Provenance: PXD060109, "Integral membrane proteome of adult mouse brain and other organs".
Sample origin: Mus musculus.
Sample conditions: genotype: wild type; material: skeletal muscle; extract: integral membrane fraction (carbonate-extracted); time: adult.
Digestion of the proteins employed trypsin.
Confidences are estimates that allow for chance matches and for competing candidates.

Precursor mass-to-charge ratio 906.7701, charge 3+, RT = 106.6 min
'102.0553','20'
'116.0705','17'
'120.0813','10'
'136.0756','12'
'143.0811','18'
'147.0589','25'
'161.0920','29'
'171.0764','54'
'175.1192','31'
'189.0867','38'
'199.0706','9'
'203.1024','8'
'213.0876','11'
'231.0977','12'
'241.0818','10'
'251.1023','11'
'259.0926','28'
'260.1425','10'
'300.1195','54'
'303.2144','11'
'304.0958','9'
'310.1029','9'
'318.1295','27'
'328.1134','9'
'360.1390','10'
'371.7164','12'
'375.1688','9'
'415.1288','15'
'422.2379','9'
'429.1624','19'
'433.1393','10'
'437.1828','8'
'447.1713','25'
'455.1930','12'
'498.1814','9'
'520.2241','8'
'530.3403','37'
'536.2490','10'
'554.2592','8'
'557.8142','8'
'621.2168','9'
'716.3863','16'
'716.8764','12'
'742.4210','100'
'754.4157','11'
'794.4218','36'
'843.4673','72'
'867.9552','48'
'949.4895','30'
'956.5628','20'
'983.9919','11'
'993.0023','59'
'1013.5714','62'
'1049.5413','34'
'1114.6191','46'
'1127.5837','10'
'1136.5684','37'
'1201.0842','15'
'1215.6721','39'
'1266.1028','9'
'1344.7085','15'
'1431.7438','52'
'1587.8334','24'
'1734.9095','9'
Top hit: STEEC(pam)LSYFGVSETTGLTPDQVKR - 90%
Formula: C116H184N30O43S
Monoisotopic mass: 2717.2854 Da
Precursor error: +1.1 ppm
Bonds covered: 19 of 23
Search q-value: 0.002
From protein: Sarcoplasmic/endoplasmic reticulum calcium ATPase 1 (Atp2a1, Q8R429)
Protein positions: 8-31
Observed mass: 2717.288 Da
Identified fragments: y1 (175.1192), y2 (303.2144), y4 (530.3403), y6 (742.4210), y6^2+ (371.7164), y7 (843.4673), y7^2+ (422.2379), y8 (956.5628), y9 (1013.5714), y10 (1114.6191), y10^2+ (557.8142), y11 (1215.6721), y12 (1344.7085), y13 (1431.7438), y15 (1587.8334), y15^2+ (794.4218), y16 (1734.9095), y16^2+ (867.9552), y17^2+ (949.4895), y18^2+ (993.0023), y19^2+ (1049.5413), y20^2+ (1136.5684), y21^2+ (1201.0842), b2 (189.0867), b3 (318.1295), b4 (447.1713), b5 (621.2168), y18-H2O^2+ (983.9919), b2-H2O (171.0764), b3-H2O (300.1195), b4-H2O (429.1624), a2 (161.0920), int. TT (203.1024), int. PD (213.0876), int. TE (231.0977), int. EE-H2O (241.0818), int. SY (251.1023), int. EE (259.0926), int. EC(pam) (304.0958), int. TEE (360.1390), int. C(pam)LS (375.1688), int. EEC(pam)-H2O (415.1288), int. EEC(pam) (433.1393), int. SYFG (455.1930), E immonium (102.0553), F immonium (120.0813), Y immonium (136.0756)